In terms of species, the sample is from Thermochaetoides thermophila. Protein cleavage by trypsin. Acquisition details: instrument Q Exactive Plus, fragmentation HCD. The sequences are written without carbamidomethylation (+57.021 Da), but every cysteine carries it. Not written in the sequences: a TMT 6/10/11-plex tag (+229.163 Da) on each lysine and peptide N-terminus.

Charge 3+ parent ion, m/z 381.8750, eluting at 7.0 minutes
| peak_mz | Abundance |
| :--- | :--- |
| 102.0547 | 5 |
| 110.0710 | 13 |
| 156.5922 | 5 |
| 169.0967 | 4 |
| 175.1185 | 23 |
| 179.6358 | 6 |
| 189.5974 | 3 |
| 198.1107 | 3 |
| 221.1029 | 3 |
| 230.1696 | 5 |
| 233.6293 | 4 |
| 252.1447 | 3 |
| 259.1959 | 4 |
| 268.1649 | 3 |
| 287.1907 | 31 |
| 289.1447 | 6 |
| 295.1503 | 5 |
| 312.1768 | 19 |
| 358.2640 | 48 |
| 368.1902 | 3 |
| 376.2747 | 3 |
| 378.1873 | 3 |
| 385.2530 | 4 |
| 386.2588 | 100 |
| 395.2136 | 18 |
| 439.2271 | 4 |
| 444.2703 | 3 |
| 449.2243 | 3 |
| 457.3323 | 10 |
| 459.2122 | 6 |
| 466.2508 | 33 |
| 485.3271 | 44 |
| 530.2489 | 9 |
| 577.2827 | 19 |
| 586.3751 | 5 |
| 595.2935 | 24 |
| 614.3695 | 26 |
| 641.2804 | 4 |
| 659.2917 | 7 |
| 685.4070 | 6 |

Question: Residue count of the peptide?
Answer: Residues: 8.

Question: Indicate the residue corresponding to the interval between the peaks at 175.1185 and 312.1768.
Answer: Gap 137.0583: histidine (H), residue mass 137.0589.

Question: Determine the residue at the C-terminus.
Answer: R = arginine.

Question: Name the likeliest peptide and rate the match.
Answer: GVVEAM[Oxidation]HR, probability 99%

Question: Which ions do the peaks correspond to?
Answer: y_1 at 175.12, y_2 at 312.18, y_2 2+ at 156.59, y_3 at 459.21, y_4 at 530.25, y_5 at 659.29, b_1 at 287.19, b_2 at 386.26, b_3 at 485.33, b_4 at 614.37, b_5 at 685.41, y_2-NH3 at 295.15, y_3-CH4SO at 395.21, y_4-CH4SO at 466.25, y_5-CH4SO at 595.29, y_5-H2O at 641.28, a_1 at 259.20, a_2 at 358.26, a_3 at 457.33, a_4 at 586.38, immonium E at 102.05, immonium H at 110.07, cleaved tag at 230.17

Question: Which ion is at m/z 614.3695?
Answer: The annotation at m/z 614.3695 is b_4, which stands for the first 4 residues (GVVE), charge 1+.